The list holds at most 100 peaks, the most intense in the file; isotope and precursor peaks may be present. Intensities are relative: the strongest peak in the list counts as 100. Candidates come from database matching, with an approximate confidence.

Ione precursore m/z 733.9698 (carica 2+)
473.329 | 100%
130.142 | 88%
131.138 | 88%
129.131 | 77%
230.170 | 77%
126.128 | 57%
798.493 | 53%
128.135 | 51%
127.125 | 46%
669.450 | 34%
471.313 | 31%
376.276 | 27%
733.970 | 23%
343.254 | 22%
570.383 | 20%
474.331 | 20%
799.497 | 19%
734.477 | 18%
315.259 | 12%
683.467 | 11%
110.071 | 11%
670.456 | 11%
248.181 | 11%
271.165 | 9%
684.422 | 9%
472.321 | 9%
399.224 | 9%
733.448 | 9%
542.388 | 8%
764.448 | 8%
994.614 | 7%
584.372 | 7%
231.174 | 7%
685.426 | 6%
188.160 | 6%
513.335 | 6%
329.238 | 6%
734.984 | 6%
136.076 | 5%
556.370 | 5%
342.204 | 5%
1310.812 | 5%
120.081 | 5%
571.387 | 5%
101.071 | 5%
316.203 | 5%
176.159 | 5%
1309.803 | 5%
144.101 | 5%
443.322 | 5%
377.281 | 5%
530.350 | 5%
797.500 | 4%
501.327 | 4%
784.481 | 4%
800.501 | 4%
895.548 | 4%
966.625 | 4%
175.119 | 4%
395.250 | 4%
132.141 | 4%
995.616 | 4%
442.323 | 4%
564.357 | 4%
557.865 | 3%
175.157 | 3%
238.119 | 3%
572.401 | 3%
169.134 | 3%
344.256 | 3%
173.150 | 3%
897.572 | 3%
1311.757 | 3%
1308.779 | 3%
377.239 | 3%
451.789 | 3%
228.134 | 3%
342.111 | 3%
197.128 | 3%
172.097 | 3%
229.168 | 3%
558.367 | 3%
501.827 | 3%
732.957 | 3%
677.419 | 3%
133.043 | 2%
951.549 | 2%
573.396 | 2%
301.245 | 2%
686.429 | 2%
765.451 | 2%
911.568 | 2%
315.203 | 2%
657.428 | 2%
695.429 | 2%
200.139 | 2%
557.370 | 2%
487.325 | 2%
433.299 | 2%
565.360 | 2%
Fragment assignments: 376.276 is y1 | 473.329 is y2 | 572.401 is y3 | 669.450 is y4 | 784.481 is y5 | 343.254 is b1 | 471.313 is b2 | 570.383 is b3 | 683.467 is b4 | 798.493 is b5 | 895.548 is b6 | 994.614 is b7 | 315.259 is a1 | 443.322 is a2 | 542.388 is a3 | 966.625 is a7 | 733.970 is p++ | 169.134 is internal-PV-CO | 197.128 is internal-PV | 200.139 is internal-QV-CO | 228.134 is internal-QV | 101.071 is Q immonium | 230.170 is tag ion | 126.128 is tag reporter | 127.125 is tag reporter | 128.135 is tag reporter | 129.131 is tag reporter | 130.142 is tag reporter | 131.138 is tag reporter | 132.141 is tag reporter isotope | 231.174 is tag ion isotope | 344.256 is b1 isotope | 377.281 is y1 isotope | 472.321 is b2 isotope | 474.331 is y2 isotope | 571.387 is b3 isotope | 670.456 is y4 isotope | 734.477 is p++ isotope | 734.984 is p++ 2nd isotope | 799.497 is b5 isotope | 800.501 is b5 2nd isotope | 995.616 is b7 isotope
Top hit: [+229.1629]-LQVLDPVPK[+229.1629]
Certainty: 99%
Elemental formula: C63[13C]8H121N13[15N]2O17; Calculated mass: 1465.9274 Da; Explained intensity: 80%; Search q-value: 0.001; Protein match: CD48 antigen (CD48, P09326); Residues: 125-133; Organism: Homo sapiens; Precursor neutral mass: 1465.925 Da; Order taken from the database: none

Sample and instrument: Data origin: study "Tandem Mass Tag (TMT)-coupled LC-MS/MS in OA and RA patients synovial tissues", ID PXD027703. The biological material was derived from Homo sapiens. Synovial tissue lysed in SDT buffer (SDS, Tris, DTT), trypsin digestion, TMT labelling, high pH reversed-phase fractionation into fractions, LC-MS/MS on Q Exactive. The sample: run type: fraction series; material: synovial tissue; mixed groups: rheumatoid arthritis pools and osteoarthritis pools; extract: high pH reversed-phase peptide fraction. Enzymatic digestion was performed using trypsin. Note that the data were acquired on Q Exactive with HCD fragmentation.